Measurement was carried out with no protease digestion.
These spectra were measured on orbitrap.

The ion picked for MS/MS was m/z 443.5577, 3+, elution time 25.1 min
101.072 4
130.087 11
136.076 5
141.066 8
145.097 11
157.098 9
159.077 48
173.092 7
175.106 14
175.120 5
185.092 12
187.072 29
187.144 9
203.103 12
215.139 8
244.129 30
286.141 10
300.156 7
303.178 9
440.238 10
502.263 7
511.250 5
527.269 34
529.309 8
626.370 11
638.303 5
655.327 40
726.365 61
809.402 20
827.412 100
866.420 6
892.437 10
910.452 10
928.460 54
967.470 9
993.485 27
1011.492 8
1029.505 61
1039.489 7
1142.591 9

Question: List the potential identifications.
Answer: DAITTTAQSHQR (99%)

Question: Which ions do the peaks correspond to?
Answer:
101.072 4 imm(Q)
130.087 11 ?
136.076 5 ?
141.066 8 ?
145.097 11 int TA-CO
157.098 9 ?
159.077 48 a(2)
173.092 7 int TA
175.106 14 int TT-CO
175.120 5 y(1)
185.092 12 int TT-H2O
187.072 29 b(2)
187.144 9 int IT-CO
203.103 12 int TT
215.139 8 int IT
244.129 30 ?
286.141 10 ?
300.156 7 b(3)
303.178 9 y(2)
440.238 10 y(3)
502.263 7 ?
511.250 5 ?
527.269 34 y(4)
529.309 8 ?
626.370 11 ?
638.303 5 y(5)-NH3
655.327 40 y(5)
726.365 61 y(6)
809.402 20 y(7)-H2O
827.412 100 y(7)
866.420 6 ?
892.437 10 ?
910.452 10 y(8)-H2O
928.460 54 y(8)
967.470 9 ?
993.485 27 ?
1011.492 8 y(9)-H2O
1029.505 61 y(9)
1039.489 7 ?
1142.591 9 y(10)